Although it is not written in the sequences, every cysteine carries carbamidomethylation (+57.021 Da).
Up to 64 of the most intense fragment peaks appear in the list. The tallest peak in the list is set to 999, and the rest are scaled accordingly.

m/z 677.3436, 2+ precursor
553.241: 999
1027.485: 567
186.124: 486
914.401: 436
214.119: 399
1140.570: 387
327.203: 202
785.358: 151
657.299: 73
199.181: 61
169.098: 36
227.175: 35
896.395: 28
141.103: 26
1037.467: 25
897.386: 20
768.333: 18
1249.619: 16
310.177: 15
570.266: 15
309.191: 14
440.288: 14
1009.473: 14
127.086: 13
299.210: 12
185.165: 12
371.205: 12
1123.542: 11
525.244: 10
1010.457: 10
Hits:
  (+43.01)-GIILM(+15.99)RGEYDK, doubtful
Assignments: 914.401 y7, 1027.485 y8, 1140.570 y9, 214.119 b2, 327.203 b3, 440.288 b4, 896.395 y7-H2O, 897.386 y7-NH3, 1009.473 y8-H2O, 1010.457 y8-NH3, 1123.542 y9-NH3, 309.191 b3-H2O, 186.124 a2, 299.210 a3, 199.181 internal II-CO, 227.175 internal II

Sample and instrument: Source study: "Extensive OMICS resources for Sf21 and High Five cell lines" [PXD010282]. The study's record names Spodoptera frugiperda and Trichoplusia ni. Experimental condition: strain: High Five; material: cells; extract: tryptic peptides, high pH reversed-phase prefractionated; method: MaxQuant Andromeda peak list, HCD FTMS. Digestion protease: trypsin. Multiply charged fragments may be listed at their singly charged m/z, since the data were charge-deconvoluted.